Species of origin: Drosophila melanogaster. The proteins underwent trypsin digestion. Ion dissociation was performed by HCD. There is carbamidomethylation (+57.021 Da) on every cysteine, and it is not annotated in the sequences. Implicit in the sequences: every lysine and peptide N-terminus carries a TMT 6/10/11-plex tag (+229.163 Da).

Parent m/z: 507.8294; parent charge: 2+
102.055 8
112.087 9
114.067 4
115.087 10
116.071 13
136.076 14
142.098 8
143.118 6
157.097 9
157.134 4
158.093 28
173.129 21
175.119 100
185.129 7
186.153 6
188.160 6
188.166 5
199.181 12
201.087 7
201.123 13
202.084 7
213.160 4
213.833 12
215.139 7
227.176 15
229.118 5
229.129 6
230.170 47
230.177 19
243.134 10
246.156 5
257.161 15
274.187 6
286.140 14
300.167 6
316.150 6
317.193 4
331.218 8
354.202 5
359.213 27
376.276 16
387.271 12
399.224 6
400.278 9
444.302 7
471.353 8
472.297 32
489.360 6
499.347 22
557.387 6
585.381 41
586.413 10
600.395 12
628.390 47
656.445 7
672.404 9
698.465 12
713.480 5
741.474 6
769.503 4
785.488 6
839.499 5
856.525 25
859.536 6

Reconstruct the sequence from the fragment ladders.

The precursor has m/z 507.8294 and charge 2+, which gives a neutral mass of 1013.644 Da.

y ions read from the C-terminal end; the starting point is water plus a proton (19.018):
y1 175.119: +156.101 = R
y2 246.156: +71.037 = A
y3 317.193: +71.037 = A
y? 656.445: +339.252 = unidentified residues
Difference between MH+ and the last y ion: 358.21 = E with the terminal +229.16

b series, reading in from the N-terminus, initial value a proton (1.007):
b1 359.213: +358.206 = E with the terminal +229.16
b2 472.297: +113.084 = L/I
b3 585.381: +113.084 = L/I
b4 698.465: +113.084 = L/I
b5 769.503: +71.038 = A
Mass difference, last b ion to MH+ minus H2O: 227.14 = tentatively A + R, or L/I + N, or Q + V, order unknown

Peptide match ELLIAAR; calc. mass 1013.644 Da. Telling L from I takes more than these masses.

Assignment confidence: 98%
Interpreted peaks: immonium E (102.055); immonium R-NH3 (112.087); y1-NH3 (158.093); y1 (175.119); y2-NH3 (229.129); whole tag (230.170); y2 (246.156); y3-NH3 (300.167); y3 (317.193); a1 (331.218); b1 (359.213); a2 (444.302); b2 (472.297); a3 (557.387); b3 (585.381); y6 (656.445); b4 (698.465); b5 (769.503)